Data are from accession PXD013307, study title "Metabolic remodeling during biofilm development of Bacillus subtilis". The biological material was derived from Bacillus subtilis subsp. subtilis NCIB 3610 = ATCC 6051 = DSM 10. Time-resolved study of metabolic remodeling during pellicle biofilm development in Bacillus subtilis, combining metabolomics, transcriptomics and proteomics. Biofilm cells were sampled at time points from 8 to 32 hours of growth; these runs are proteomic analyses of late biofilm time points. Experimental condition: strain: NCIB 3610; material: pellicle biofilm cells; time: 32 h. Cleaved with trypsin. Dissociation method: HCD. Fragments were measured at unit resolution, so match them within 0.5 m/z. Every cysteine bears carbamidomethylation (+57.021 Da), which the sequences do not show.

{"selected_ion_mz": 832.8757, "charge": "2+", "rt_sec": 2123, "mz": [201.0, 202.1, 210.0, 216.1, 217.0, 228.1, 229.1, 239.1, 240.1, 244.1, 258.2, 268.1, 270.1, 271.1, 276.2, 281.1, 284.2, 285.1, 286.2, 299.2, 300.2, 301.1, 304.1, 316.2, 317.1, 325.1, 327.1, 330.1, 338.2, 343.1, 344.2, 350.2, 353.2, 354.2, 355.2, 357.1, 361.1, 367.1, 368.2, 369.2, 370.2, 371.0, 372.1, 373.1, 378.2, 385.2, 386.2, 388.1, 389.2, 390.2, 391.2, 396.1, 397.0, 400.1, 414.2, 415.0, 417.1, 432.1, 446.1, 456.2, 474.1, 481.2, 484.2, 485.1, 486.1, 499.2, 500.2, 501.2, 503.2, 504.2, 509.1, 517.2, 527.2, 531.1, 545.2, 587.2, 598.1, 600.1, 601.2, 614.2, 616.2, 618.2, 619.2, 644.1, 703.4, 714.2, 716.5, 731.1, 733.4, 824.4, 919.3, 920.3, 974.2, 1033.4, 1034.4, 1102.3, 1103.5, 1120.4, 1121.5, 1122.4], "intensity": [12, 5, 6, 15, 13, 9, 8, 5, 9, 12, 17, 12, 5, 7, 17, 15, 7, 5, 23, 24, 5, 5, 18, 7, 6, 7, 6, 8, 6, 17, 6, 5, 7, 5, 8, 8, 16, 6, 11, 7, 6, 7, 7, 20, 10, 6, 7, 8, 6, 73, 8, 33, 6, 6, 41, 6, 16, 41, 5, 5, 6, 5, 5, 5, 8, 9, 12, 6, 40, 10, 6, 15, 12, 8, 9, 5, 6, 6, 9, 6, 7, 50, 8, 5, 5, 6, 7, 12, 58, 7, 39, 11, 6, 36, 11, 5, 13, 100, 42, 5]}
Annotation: 276.2 is y2 +EK, 390.2 is y3 +N, 503.2 is y4 +I, 618.2 is y5 +D, 733.4 is y6 +D, 919.3 is y7 +W, 1033.4 is y8 +N, 1120.4 is y9 +S, 216.1 is b3 +AGS, 317.1 is b4 +T, 432.1 is b5 +D, 545.2 is b6 +I, 258.2 is y2-H2O, 373.1 is y3-NH3, 601.2 is y5-NH3, 299.2 is b4-H2O, 414.2 is b5-H2O, 527.2 is b6-H2O, 614.2 is b7-H2O, 517.2 is a6 or y8++, 391.2 is y3 M+1, 415.0 is b5-H2O M+1, 504.2 is y4 M+1, 619.2 is y5 M+1, 920.3 is y7 M+1, 1034.4 is y8 M+1, 1121.5 is y9 M+1
Top candidate: AGSTDISNWDDINEK
Probability correct: 99%
Mods: none
Mass error: +2.6 ppm
Intensity explained: 55%
Bonds covered: 11 of 14
Protein: Uncharacterized lipoprotein YerH (yerH, O34629)
Residues: 265-279
Species: Bacillus subtilis